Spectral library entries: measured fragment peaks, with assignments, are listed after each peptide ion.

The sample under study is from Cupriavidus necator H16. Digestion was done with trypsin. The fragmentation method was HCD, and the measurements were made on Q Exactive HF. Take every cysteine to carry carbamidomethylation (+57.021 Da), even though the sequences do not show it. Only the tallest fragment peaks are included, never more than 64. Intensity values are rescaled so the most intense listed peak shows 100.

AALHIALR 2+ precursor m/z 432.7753
69.071	2	?
70.066	6	?
72.082	9	?
73.029	4	?
80.055	2	?
84.081	2	?
86.097	100	imm(L/I)
87.045	3	?
87.056	5	?
89.060	7	?
101.071	2	?
102.068	3	?
110.072	35	imm(H)
115.087	15	a2
120.081	5	?
129.102	4	?
130.087	3	?
133.086	5	?
136.076	22	?
138.055	5	?
143.082	13	b2
147.113	4	?
157.134	4	int. AL-CO
158.093	4	y1-NH3
166.061	3	?
175.119	18	y1
177.102	3	?
185.129	2	int. AL
207.113	10	?
211.144	2	?
223.156	10	int. LH-CO
234.124	3	?
235.108	4	?
251.150	16	int. LH
256.165	2	b3
288.203	3	y2
305.195	73	y5++
322.188	3	int. ALH
350.135	2	?
359.240	27	y3
361.737	26	y6++
365.230	10	a4
393.224	13	b4
397.256	13	y7++
402.246	3	?
404.225	5	?
415.257	2	?
419.241	3	?
420.243	4	?
435.273	2	int. ALHI
472.324	51	y4
475.262	2	?
476.267	3	?
478.314	2	a5
506.309	3	b5
515.331	4	?
532.284	4	?
533.287	6	?
533.329	2	?
609.383	26	y5
630.357	5	?
647.369	4	?
648.373	4	?
722.467	4	y6
Assignment confidence: near certain, 99%

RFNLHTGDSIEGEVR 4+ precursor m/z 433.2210
130.050	4	?
138.055	8	?
141.066	4	int. TG-H2O
142.098	3	?
158.093	6	y1-NH3
159.076	9	int. TG
169.061	4	int. EG-H2O
173.129	3	?
175.119	45	y1
183.113	4	?
187.071	6	int. EG
193.113	3	y3-H2O++
257.161	9	y2-NH3
274.103	5	int. TGD
274.187	58	y2
298.104	6	int. EGE-H2O
316.113	5	int. EGE
320.687	11	?
334.685	20	b5++
337.170	3	?
343.125	5	?
343.174	13	?
351.166	7	?
361.135	5	int. TGDS
362.206	8	?
363.194	4	?
365.861	7	?
369.177	4	?
371.211	3	?
376.203	4	b6-H2O++
385.208	25	b6++
391.706	4	?
400.242	4	?
403.230	8	y3
404.714	9	b7-H2O++
413.720	11	b7++
418.219	5	b3
422.232	6	?
460.251	91	y4
462.227	15	b8-H2O++
471.233	89	b8++
483.750	3	?
491.746	8	?
496.739	14	?
499.743	3	?
500.751	24	?
503.308	9	a4
505.744	100	b9-H2O++
514.256	5	?
514.749	88	b9++
531.304	23	b4
548.288	10	?
557.294	10	?
562.286	9	b10-H2O++
571.284	36	?
589.294	97	y5
640.367	4	a5
644.399	3	?
645.401	6	?
668.363	31	b5
709.400	4	?
941.460	4	b8
1010.481	7	b9-H2O
1028.494	3	b9
Assignment confidence: near certain, 99%

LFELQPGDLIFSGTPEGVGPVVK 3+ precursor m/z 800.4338
197.129	6	int. PV
199.108	7	int. TP
225.123	6	int. EL-H2O
227.103	9	int. PE
233.165	31	a2
235.108	5	int. FS
242.150	8	int. LQ
243.134	5	int. EL
246.181	9	y2
261.160	33	b2
270.108	22	int. PGD
274.118	4	?
277.118	9	int. FE
284.124	4	int. PEG
353.182	7	int. ELQ-H2O
355.198	12	?
371.192	7	int. ELQ
381.140	4	?
383.192	31	int. PGDL
390.202	43	b3
393.177	3	int. FSGT
441.258	42	y9++
442.302	12	y4
468.282	8	?
484.280	4	?
494.224	7	?
496.276	20	int. PGDLI
499.324	31	y5
503.286	13	b4
518.261	8	int. FELQ
520.312	4	?
598.392	5	y6
603.350	4	a5
607.309	6	?
615.355	3	?
631.345	19	b5
636.335	5	?
643.345	9	int. PGDLIF
655.413	28	y7
730.379	5	?
735.407	6	?
784.456	13	y8
842.443	4	?
860.451	4	?
867.467	4	?
870.434	6	?
875.972	14	y18-H2O++
881.509	100	y9
884.978	6	y18++
885.477	8	y18++ 13C
888.447	5	?
900.446	10	b8
931.499	4	?
982.559	7	y10
995.522	4	b9-H2O
1013.529	23	b9
1021.568	9	y11-H2O
1039.579	21	y11
1108.600	15	b10-H2O
1126.611	37	b10
1255.669	21	b11-H2O
1273.680	27	b11
1368.758	4	y14-H2O
1386.764	4	y14
Assignment confidence: near certain, 99%

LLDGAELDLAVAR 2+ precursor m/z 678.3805
110.072	55	?
120.081	10	?
127.087	6	?
129.102	7	?
136.076	10	?
147.113	5	?
155.082	11	?
166.098	15	?
173.056	6	int. DG
175.119	19	y1
183.150	5	?
193.108	5	?
194.093	6	?
195.088	14	?
199.181	92	a2
201.123	6	int. LD-CO
211.119	12	?
217.134	6	?
227.176	29	b2
229.119	5	int. LD
239.114	40	?
244.093	15	int. DGA
245.129	5	?
246.156	8	y2
268.165	5	?
286.140	6	int. LDG
342.202	10	b3
345.225	7	y3
357.177	12	int. LDGA
373.135	8	int. DGAE
416.262	12	y4
486.221	6	?
529.346	24	y5
588.801	100	?
592.330	5	?
637.310	4	?
644.373	30	y6
645.823	14	?
646.316	35	?
672.989	7	?
673.319	16	?
673.651	4	?
691.400	5	?
703.829	7	?
757.457	34	y7
777.363	7	?
804.483	12	?
850.897	6	?
857.426	17	?
886.500	39	y8
890.422	4	?
898.932	29	?
899.426	55	?
917.569	5	?
949.950	5	?
954.447	5	?
954.942	12	?
957.539	12	y9
1014.559	38	y10
1018.617	9	?
1089.661	6	?
1111.578	4	y11-H2O
1129.585	88	y11
1242.669	7	y12
Assignment confidence: near certain, 99%

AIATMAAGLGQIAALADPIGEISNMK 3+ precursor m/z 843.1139
183.149	12	int. PI-CO
185.128	29	b2
186.087	6	int. GQ
211.145	9	int. PI
256.165	16	b3
268.166	4	int. PIG
278.153	4	y2
299.172	7	int. LGQ
300.156	8	int. LAD
339.202	8	b4-H2O
357.213	11	b4
371.192	4	int. ALAD
375.169	8	y3-NH3
392.196	7	y3
397.208	7	int. LADP
427.231	4	?
428.196	5	?
446.207	7	int. ISNM
470.242	7	b5-H2O
479.228	19	y4
488.253	5	b5
493.259	6	?
494.760	21	y9++
498.268	5	?
510.292	4	int. PIGEI
517.244	5	?
540.314	6	?
540.797	4	?
541.281	6	b6-H2O
549.802	10	?
559.291	9	b6
576.318	4	?
585.321	9	?
592.313	11	y5
594.323	5	?
611.350	11	?
612.309	5	?
630.328	8	b7
669.336	5	b8-H2O
682.387	9	?
687.350	9	b8
721.355	7	y6
753.423	5	?
778.376	38	y7
782.425	7	b9-H2O
795.474	5	?
800.433	11	b9
891.460	10	y8
914.473	6	?
967.498	8	b11-H2O
971.491	6	y9-NH3
985.515	20	b11
988.513	100	y9
1031.563	5	?
1056.551	5	?
1098.594	8	b12
1103.539	45	y10
1169.636	6	b13
1173.634	5	?
1174.576	40	y11
1240.668	7	b14
1287.661	15	y12
1358.698	15	y13
1429.737	14	y14
Assignment confidence: near certain, 99%

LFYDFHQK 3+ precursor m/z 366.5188
84.045	1	imm(Q-NH3)
84.081	7	imm(K-NH3)
86.097	100	imm(L/I)
110.072	9	imm(H)
120.081	88	imm(F)
129.102	6	y1-H2O
130.086	3	y1-NH3
136.076	60	imm(Y)
143.118	1	?
147.113	5	y1
157.134	3	?
173.092	1	?
175.119	3	?
206.619	1	y3++
207.113	3	?
209.872	2	?
215.140	1	?
233.092	2	?
233.165	18	a2
239.150	1	?
240.134	1	?
251.103	4	int. YD-CO
257.161	5	y2-H2O
258.145	6	y2-NH3
261.160	3	b2
266.125	5	int. HQ
267.115	1	?
275.172	6	y2
279.098	4	int. YD
280.153	4	y4++
283.144	23	int. FY-CO
285.135	4	int. FH
311.139	2	int. FY
319.111	1	?
337.666	2	y5++
345.225	4	?
377.193	1	?
382.151	2	?
400.162	8	int. DFH
410.686	2	y6-NH3++
412.230	9	y3
413.194	3	int. FHQ
417.188	2	?
419.198	9	y6++
426.166	2	int. FYD
444.293	3	?
470.273	3	?
492.732	3	y7++
515.331	2	?
528.220	4	int. DFHQ
535.230	2	?
542.270	2	y4-NH3
546.233	1	?
547.345	2	?
559.299	12	y4
563.225	2	int. YDFH
583.357	2	?
654.395	2	?
656.315	2	y5-H2O
657.301	3	y5-NH3
674.326	24	y5
691.285	2	?
709.295	1	?
837.389	9	y6
Assignment confidence: near certain, 99%